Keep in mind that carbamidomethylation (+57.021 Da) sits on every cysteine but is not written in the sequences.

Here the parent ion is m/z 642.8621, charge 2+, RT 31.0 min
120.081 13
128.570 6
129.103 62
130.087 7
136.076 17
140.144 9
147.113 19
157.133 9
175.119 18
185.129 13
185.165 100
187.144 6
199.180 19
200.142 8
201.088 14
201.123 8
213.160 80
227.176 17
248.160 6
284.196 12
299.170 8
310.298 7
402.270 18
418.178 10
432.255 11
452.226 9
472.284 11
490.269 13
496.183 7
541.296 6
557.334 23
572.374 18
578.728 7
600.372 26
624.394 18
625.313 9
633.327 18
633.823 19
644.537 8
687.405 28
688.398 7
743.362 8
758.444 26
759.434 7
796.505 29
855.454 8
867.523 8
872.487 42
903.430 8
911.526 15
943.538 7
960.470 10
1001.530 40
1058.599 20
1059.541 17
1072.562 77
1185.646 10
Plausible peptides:
  VLAENADAVAALK - 99%
Molecular formula: C56H97N15O19
Monoisotopic mass: 1283.7085 Da
Precursor error: +0.9 ppm
Share of listed intensity explained: 55%
Bonds covered: 9 of 12
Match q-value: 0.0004
Order not shown by the fragments: A8-V9, A10-L12
Peaks accounted for:
* 129.103 = y1-H2O
* 130.087 = y1-NH3
* 147.113 = y1
* 157.133 = int. LA-CO
* 185.129 = int. LA
* 185.165 = a2
* 201.088 = int. AE
* 213.160 = b2
* 284.196 = b3
* 402.270 = y4
* 572.374 = y6
* 687.405 = y7
* 758.444 = y8
* 855.454 = y9-NH3
* 872.487 = y9
* 1001.530 = y10
* 1072.562 = y11
* 1185.646 = y12

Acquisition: Proteins were digested with trypsin. Precursors were fragmented using HCD; instrument: LTQ Orbitrap Elite.